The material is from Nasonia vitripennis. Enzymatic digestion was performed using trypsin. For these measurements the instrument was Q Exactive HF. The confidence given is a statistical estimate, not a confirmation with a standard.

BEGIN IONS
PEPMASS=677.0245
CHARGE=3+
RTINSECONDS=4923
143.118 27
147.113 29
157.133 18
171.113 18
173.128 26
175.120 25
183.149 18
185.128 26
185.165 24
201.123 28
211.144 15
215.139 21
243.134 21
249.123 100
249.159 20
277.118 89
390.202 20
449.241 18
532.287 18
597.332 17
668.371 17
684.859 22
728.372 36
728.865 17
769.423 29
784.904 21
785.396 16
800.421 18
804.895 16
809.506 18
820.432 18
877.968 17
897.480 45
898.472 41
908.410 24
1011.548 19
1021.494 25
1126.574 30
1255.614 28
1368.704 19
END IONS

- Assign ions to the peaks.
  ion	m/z
y1	147.113
y5	597.332
y6	668.371
y7	769.423
y8	898.472
y9	1011.548
y10	1126.574
y11	1255.614
y12	1368.704
y12 2+	684.859
y13 2+	728.372
y14 2+	784.904
y15 2+	820.432
b2	277.118
b3	390.202
b14 2+	785.396
y2-NH3	201.123
a2	249.123
internal LA-CO	157.133
internal LA	185.128
internal EL-CO	215.139
internal EL	243.134

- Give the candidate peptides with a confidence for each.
  FELALSLEDLETAHELAK (confident)

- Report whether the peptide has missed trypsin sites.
  There are none.

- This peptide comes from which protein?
  Coatomer subunit beta' (A0A7M7PV02), residues 640 to 657 (other genes whose proteins hold it: 1).